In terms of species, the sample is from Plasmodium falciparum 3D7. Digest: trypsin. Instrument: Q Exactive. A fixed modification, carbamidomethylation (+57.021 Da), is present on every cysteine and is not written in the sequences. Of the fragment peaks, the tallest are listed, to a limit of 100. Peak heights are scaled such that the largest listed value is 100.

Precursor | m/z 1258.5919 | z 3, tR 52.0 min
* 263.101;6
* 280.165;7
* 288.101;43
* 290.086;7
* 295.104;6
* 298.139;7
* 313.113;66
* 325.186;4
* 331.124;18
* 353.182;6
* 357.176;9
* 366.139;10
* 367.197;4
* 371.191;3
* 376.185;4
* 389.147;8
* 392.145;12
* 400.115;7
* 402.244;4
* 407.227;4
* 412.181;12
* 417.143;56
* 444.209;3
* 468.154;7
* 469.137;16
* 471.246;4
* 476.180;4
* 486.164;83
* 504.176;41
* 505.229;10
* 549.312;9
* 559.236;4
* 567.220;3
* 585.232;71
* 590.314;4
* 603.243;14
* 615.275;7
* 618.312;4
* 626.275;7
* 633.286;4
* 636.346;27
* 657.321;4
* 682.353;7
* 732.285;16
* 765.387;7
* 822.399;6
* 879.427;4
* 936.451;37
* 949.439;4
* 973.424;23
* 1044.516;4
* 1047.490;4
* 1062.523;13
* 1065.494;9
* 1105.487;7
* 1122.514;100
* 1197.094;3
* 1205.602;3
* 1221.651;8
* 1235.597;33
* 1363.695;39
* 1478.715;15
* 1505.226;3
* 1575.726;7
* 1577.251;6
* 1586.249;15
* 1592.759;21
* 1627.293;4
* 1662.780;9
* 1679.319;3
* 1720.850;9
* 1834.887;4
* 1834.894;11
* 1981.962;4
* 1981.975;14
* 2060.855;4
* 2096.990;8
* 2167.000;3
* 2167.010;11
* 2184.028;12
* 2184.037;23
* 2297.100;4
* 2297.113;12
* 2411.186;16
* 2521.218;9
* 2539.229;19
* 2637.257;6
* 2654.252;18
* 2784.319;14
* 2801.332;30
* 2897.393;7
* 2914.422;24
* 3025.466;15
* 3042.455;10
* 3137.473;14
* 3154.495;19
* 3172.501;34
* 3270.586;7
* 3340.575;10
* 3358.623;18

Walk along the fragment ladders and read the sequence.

The neutral mass of the precursor (m/z 1258.5919, 3+) is 3772.754 Da.

y series from the C-terminal end, starting value H2O + H+ (19.018):
y 402.244: +383.226 = a stretch that the mass alone does not identify
y 549.312: +147.068 = F
y 636.346: +87.034 = S
y 765.387: +129.041 = E
y 879.427: +114.040 = N
y 936.451: +57.024 = G
y 1065.494: +129.043 = E
y 1122.514: +57.020 = G
y 1235.597: +113.083 = L/I
y 1363.695: +128.098 = K
y 1478.715: +115.020 = D
y 1592.759: +114.044 = N
y 1720.850: +128.091 = K
y 1834.894: +114.044 = N
y 1981.975: +147.081 = F
y 2096.990: +115.015 = D
y 2184.028: +87.038 = S
y 2297.113: +113.085 = L/I
y 2539.229: +242.116 = a gap that may be E + L/I, or N + Q (this step gives no order)
y 2654.252: +115.023 = D
y 2801.332: +147.080 = F
y 2914.422: +113.090 = L/I
y 3270.586: +356.164 = a stretch that the mass alone does not identify
Interval from the last y ion to the full peptide (MH+): 503.18 = a stretch that the mass alone does not identify

b series from the N-terminal end, starting value H+ (1.007):
b 288.101: +287.094 = a stretch that the mass alone does not identify
b 417.143: +129.042 = E
b 504.176: +87.033 = S
b 603.243: +99.067 = V
b 732.285: +129.042 = E
b 973.424: +241.139 = a gap that may be L/I + Q (this step gives no order)

Across the two ladders, b 732.285 to the complement of y 2914.422: 128.06 = Q

Combined: <gap 287.094>ESVEQLFD<gap 242.116>LSDFNKNDKLGEGNESF<gap 383.226>. These steps give only the mass of each gap. Read L as L or I.

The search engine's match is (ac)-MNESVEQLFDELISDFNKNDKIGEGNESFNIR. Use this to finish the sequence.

(ac)-MN accounts for the 287.094 gap (calc. 287.094).
EL accounts for the 242.116 gap (calc. 242.127).
NIR accounts for the 383.226 gap (calc. 383.228).
Whole peptide: calculated 3772.753 Da, measured 3772.754.

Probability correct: 99%
Explained peaks:
263.101 → internal FD
288.101 → b2
313.113 → internal NES-H2O
331.124 → internal NES
353.182 → internal EQL-H2O
357.176 → internal VEQ
371.191 → internal EQL
376.185 → internal LFD
389.147 → a3
392.145 → internal FDE
400.115 → b3-NH3
402.244 → y3
417.143 → b3
444.209 → internal SVEQ
471.246 → internal DELI
476.180 → a4
486.164 → b4-H2O
504.176 → b4
505.229 → internal LFDE
549.312 → y4
585.232 → b5-H2O
603.243 → b5
636.346 → y5
682.353 → y12^2+
732.285 → b6
765.387 → y6
879.427 → y7
936.451 → y8
973.424 → b8
1047.490 → y9-H2O
1065.494 → y9
1105.487 → y10-NH3
1122.514 → y10
1197.094 → y21-NH3^2+
1205.602 → y21^2+
1235.597 → y11
1363.695 → y12
1478.715 → y13
1575.726 → y14-NH3
1577.251 → y27-H2O^2+
1586.249 → y27^2+
1592.759 → y14
1627.293 → y28-NH3^2+
1679.319 → y29^2+
1720.850 → y15
1834.894 → y16
1981.975 → y17
2096.990 → y18
2167.010 → y19-NH3
2184.028 → y19
2297.113 → y20
2521.218 → y22-H2O
2539.229 → y22
2637.257 → y23-NH3
2654.252 → y23
2784.319 → y24-NH3
2801.332 → y24
2897.393 → y25-NH3
2914.422 → y25
3025.466 → y26-NH3
3042.455 → y26
3154.495 → y27-NH3
3270.586 → y28
3340.575 → y29-NH3